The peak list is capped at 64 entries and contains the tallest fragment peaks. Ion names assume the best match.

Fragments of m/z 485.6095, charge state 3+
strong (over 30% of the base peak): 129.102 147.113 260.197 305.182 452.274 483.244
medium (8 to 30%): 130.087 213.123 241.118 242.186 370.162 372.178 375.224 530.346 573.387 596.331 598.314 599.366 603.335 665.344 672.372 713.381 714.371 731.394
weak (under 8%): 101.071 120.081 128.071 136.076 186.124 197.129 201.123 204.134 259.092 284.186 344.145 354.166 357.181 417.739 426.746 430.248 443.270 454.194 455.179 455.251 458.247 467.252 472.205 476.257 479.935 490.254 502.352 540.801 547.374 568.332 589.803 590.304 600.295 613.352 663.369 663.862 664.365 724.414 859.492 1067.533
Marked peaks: -
Proposed peptides: unidentified
Precursor neutral mass: 1453.807 Da

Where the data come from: Sample from Mus musculus. NP40 lysis; anti-ARAF immunoprecipitation with protein-A magnetic beads; on-bead trypsin/LysC digestion; C18 StageTip desalting; nanoLC on a 50 cm C18 column; Q Exactive HF-X, data-dependent top-20 HCD, label-free. The sample: strain: NRAS-mutated mouse melanoma cells; material: cultured melanoma cells; medium: HAM F-12 with 10% fetal bovine serum; extract: anti-ARAF immunoprecipitation, on-bead tryptic digest. Proteolysis was carried out with trypsin. The spectra come from Q Exactive HF-X, and fragmentation was by HCD.